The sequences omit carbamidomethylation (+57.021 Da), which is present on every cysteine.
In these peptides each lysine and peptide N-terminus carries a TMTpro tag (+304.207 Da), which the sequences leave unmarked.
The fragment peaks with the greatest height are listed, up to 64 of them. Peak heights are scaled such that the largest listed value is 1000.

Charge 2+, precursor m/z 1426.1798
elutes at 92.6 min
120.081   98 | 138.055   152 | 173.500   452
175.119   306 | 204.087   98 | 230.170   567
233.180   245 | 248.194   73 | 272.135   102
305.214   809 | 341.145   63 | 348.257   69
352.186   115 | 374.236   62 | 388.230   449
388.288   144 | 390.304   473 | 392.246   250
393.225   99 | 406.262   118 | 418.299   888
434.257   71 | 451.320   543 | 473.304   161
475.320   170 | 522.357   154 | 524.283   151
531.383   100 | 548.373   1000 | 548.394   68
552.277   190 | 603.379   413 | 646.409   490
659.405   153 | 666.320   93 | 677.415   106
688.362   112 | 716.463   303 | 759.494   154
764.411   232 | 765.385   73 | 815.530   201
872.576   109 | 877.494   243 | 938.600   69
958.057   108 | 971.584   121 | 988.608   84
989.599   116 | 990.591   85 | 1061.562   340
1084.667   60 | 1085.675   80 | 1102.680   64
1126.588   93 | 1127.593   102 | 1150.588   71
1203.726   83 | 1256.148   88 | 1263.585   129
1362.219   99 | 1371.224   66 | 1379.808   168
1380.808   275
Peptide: SCPTCTDSLLNGDFTIVYDVNR, 90%
Mods: only the fixed ones | Chemical formula: C115[13C]7H192N30[15N]2O42S2 | Precursor error: -1.3 ppm | Share of listed intensity explained: 21% | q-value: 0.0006 | From protein: Inter-alpha-trypsin inhibitor heavy chain H3 (Itih3, Q63416) | Protein positions: 235-256 | Protein's organism: Rattus norvegicus | Observed mass: 2850.345 Da | Order taken from the database: P3-D13, F14-I16, Y18-D19, V20-N21
Peak identities:
120.081   98 "F immonium" | 138.055   152 "unassigned" | 173.500   452 "unassigned"
175.119   306 "y1+" | 204.087   98 "unassigned" | 230.170   567 "unassigned"
233.180   245 "unassigned" | 248.194   73 "unassigned" | 272.135   102 "y2-NH3+"
305.214   809 "whole tag" | 341.145   63 "unassigned" | 348.257   69 "unassigned"
352.186   115 "unassigned" | 374.236   62 "unassigned" | 388.230   449 "y3+"
388.288   144 "unassigned" | 390.304   473 "unassigned" | 392.246   250 "b1+"
393.225   99 "unassigned" | 406.262   118 "unassigned" | 418.299   888 "unassigned"
434.257   71 "unassigned" | 451.320   543 "unassigned" | 473.304   161 "unassigned"
475.320   170 "unassigned" | 522.357   154 "unassigned" | 524.283   151 "a2+"
531.383   100 "unassigned" | 548.373   1000 "unassigned" | 548.394   68 "unassigned"
552.277   190 "b2+" | 603.379   413 "unassigned" | 646.409   490 "unassigned"
659.405   153 "unassigned" | 666.320   93 "y5+" | 677.415   106 "unassigned"
688.362   112 "unassigned" | 716.463   303 "unassigned" | 759.494   154 "unassigned"
764.411   232 "unassigned" | 765.385   73 "y6+" | 815.530   201 "unassigned"
872.576   109 "unassigned" | 877.494   243 "unassigned" | 938.600   69 "unassigned"
958.057   108 "unassigned" | 971.584   121 "unassigned" | 988.608   84 "unassigned"
989.599   116 "unassigned" | 990.591   85 "unassigned" | 1061.562   340 "unassigned"
1084.667   60 "unassigned" | 1085.675   80 "unassigned" | 1102.680   64 "unassigned"
1126.588   93 "y9+" | 1127.593   102 "y9+ iso1" | 1150.588   71 "unassigned"
1203.726   83 "unassigned" | 1256.148   88 "unassigned" | 1263.585   129 "unassigned"
1362.219   99 "unassigned" | 1371.224   66 "unassigned" | 1379.808   168 "unassigned"
1380.808   275 "unassigned"

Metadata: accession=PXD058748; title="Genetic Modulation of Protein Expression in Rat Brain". The sample was taken from Rattus norvegicus. Cleaved with trypsin. Instrument: Orbitrap Fusion; fragmentation: HCD.